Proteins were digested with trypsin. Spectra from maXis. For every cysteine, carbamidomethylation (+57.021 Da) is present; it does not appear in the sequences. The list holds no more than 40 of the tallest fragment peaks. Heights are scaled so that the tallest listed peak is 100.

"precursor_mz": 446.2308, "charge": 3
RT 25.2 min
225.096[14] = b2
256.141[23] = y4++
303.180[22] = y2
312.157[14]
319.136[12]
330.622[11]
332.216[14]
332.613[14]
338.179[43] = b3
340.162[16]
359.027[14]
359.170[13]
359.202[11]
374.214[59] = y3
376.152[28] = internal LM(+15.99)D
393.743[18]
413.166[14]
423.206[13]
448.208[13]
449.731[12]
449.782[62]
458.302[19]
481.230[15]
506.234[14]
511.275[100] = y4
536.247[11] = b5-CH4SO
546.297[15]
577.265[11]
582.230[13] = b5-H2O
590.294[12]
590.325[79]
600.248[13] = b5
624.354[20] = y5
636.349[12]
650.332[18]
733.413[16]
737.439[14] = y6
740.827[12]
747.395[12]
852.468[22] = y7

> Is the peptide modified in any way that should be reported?
The answer is yes: oxidation on M4.

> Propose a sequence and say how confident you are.
1. SHLM(+15.99)DLLHAQR (firm)